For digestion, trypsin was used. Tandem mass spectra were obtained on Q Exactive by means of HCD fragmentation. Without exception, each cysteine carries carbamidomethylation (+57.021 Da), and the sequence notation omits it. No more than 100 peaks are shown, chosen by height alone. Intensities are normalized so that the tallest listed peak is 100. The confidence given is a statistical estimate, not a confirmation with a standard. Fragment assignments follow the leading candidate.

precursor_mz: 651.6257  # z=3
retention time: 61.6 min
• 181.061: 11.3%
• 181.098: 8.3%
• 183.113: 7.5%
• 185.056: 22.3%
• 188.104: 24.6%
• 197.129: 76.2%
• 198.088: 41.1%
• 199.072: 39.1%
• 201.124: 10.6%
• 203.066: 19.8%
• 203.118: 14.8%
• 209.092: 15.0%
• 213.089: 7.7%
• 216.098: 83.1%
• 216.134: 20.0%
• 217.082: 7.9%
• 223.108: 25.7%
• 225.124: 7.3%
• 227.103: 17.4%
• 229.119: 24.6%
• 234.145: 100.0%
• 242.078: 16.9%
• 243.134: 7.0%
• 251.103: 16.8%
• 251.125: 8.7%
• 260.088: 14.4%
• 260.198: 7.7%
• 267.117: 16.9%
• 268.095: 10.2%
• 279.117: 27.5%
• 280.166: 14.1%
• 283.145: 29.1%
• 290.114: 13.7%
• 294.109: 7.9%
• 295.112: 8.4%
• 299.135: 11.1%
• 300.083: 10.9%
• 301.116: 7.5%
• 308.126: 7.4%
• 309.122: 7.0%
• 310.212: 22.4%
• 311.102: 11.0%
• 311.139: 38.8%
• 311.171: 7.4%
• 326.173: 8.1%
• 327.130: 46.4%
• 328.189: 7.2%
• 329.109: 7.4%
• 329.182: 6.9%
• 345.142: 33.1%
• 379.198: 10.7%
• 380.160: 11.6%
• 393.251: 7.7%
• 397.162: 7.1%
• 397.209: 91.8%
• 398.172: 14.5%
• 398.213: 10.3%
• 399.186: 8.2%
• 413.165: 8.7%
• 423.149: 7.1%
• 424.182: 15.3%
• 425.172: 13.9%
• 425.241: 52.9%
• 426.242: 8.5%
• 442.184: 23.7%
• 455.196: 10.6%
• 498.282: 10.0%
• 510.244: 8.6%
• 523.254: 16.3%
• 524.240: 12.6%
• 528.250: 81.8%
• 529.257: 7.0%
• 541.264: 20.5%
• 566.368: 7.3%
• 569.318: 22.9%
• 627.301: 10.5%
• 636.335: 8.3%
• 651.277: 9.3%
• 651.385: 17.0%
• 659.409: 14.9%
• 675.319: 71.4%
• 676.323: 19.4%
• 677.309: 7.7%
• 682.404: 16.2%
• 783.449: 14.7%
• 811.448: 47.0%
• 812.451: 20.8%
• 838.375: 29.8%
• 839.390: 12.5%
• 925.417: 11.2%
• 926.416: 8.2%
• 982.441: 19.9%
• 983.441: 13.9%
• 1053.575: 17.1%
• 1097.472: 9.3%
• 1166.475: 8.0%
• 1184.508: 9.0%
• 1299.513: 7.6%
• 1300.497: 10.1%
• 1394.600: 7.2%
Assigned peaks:
185.056 internal-DS-H2O
188.104 a2
197.129 internal-PV
198.088 b2-H2O
199.072 b2-NH3
201.124 internal-LD-CO
203.066 internal-DS
209.092 internal-EP-H2O
216.098 b2
216.134 y2-H2O
223.108 internal-SY-CO
227.103 internal-EP
229.119 internal-LD
234.145 y2
242.078 internal-SDG-H2O
251.103 internal-SY
260.088 internal-SDG
267.117 internal-MY-CO
279.117 internal-FM
283.145 internal-YF-CO
290.114 internal-GSY-H2O
295.112 internal-MY
308.126 internal-GSY
310.212 internal-PVL
311.139 internal-YF
326.173 internal-EPV
327.130 b3-H2O
328.189 internal-VLD
345.142 b3
379.198 y3-H2O
380.160 internal-SYF-H2O
397.209 y3
398.172 internal-SYF
398.213 y3 iso1
423.149 internal-DGSY
424.182 b4-H2O
425.172 b4-NH3
425.241 internal-PVLD
426.242 internal-PVLD iso1
442.184 internal-YFM
455.196 internal-GSYF
510.244 y4-H2O
523.254 b5-H2O
524.240 b5-NH3
528.250 y4
529.257 y4 iso1
541.264 b5
627.301 internal-PVLDSD
636.335 b6-H2O
675.319 y5
676.323 y5 iso1
838.375 y6
925.417 y7
926.416 y7 iso1
982.441 y8
983.441 y8 iso1
1097.472 y9
1166.475 y10-H2O
1184.508 y10
1299.513 y11
1394.600 y12-H2O
Sequences that fit:
#1 NTEPVLDSDGSYFMYSK (high)
Chemical formula: C86H125N19O31S | Monoisotopic mass: 1951.8510 Da | Matched intensity: 77% | Neutral mass: 1951.855 Da | Order not shown by the fragments: N1-T2, P4-V5, S16-K17